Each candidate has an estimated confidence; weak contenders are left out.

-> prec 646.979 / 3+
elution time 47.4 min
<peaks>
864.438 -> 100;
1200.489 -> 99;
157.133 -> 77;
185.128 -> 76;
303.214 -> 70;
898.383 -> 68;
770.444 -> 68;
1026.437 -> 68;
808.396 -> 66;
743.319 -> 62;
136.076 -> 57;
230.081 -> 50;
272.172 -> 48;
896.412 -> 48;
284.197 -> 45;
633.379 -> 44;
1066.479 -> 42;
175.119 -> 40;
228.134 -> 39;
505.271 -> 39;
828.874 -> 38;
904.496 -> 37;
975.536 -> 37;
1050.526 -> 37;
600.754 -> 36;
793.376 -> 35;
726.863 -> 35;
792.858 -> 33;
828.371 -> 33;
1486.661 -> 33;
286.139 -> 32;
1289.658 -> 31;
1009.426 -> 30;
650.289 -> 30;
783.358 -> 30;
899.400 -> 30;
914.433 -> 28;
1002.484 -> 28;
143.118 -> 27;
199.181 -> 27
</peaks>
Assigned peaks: 175.119 y_1+ | 303.214 y_2+ | 505.271 y_4+ | 783.358 y_6+ | 898.383 y_7+ | 1026.437 y_8+ | 1200.489 y_9+ | 600.754 y_9++ | 650.289 y_10++ | 743.319 y_12++ | 792.858 y_13++ | 828.371 y_14++ | 185.128 b_2+ | 284.197 b_3+ | 1009.426 y_8-NH3+ | 157.133 a_2+ | 228.134 internal AVG | 286.139 internal VGE | 136.076 immonium Y | 828.874 y_14++ 13C
Candidate peptides:
1) ALVAVGEVC(pam)QDYDSDKR (0.90)
Elemental formula: C81H131N23O30S; Matched intensity: 54%; Bonds covered: 12 of 16; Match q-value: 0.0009; Source protein: Copine-7 (Cpne7, H1UBN0); Protein positions: 339-355; Organism: Rattus norvegicus; Observed mass: 1937.915 Da

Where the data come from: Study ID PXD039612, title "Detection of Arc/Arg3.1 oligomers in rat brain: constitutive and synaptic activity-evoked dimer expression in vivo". Sample source (organism): Rattus norvegicus. Protease used: trypsin. Instrument: Orbitrap Exploris 480, HCD.